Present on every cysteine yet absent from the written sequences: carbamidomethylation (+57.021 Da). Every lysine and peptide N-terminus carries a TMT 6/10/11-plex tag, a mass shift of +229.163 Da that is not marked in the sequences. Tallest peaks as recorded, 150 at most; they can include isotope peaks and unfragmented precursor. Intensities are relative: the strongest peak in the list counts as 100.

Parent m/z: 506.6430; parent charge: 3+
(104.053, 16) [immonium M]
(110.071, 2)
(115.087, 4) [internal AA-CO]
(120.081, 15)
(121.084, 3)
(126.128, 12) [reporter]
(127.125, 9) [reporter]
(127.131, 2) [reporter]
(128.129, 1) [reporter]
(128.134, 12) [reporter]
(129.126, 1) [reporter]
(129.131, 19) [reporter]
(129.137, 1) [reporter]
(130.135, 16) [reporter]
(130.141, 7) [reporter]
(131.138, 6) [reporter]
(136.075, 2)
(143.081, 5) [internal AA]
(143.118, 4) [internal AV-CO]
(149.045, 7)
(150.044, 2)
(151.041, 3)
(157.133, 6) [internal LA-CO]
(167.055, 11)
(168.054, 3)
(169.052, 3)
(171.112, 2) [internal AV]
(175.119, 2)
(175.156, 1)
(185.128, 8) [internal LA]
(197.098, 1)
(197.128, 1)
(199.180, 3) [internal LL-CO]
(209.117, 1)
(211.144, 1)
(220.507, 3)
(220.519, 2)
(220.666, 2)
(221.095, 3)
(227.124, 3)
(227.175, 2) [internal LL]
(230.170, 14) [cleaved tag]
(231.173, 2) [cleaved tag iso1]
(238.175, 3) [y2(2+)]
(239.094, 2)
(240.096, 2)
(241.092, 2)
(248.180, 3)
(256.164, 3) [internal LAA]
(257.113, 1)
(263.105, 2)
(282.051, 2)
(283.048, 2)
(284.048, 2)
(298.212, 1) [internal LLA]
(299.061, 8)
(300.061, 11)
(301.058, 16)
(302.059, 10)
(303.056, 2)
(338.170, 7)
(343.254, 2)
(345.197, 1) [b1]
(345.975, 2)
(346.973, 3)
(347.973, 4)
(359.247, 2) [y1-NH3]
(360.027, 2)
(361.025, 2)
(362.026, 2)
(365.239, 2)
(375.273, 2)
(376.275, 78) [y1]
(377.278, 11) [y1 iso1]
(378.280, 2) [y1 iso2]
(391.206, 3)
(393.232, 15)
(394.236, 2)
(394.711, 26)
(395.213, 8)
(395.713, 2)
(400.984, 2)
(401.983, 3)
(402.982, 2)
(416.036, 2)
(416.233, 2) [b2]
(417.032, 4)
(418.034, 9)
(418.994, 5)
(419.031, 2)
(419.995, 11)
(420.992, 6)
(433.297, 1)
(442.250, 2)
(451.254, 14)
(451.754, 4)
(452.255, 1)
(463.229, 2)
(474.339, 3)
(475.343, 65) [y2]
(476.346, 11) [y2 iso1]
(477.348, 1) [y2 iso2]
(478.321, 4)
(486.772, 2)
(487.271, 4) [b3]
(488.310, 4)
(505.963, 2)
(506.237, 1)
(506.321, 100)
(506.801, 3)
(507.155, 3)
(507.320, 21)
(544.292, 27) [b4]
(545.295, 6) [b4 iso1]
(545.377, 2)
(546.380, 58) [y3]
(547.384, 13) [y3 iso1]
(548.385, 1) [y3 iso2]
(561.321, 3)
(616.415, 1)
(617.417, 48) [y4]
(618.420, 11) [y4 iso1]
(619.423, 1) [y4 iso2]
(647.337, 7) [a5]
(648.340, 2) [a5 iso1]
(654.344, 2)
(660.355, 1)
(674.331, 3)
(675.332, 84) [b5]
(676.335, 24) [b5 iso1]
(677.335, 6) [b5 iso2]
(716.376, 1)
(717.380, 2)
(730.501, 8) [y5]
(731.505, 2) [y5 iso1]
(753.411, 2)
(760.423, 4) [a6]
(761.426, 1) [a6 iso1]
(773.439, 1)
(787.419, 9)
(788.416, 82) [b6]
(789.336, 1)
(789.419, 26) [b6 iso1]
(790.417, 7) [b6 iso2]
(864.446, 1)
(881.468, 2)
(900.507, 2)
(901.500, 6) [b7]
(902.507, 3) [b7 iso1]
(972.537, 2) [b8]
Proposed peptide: DAAGMLLAAVK
Confidence: 99%
Modified residues: only the fixed ones
Molecular formula: C62[13C]8H122N14[15N]2O18S
Error: +1.2 ppm
Share of listed intensity explained: 62%
Bonds covered: 10 of 10
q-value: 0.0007
Termini: one end was not made by the enzyme
Order taken from the database: none

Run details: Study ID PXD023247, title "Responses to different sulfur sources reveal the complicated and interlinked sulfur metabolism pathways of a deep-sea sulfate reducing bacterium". Sample species: Oceanidesulfovibrio marinus. Recorded for this sample: run type: fraction series; strain: CS1; material: cells. The enzyme used for digestion was trypsin. Instrument and fragmentation method: Q Exactive Plus, HCD.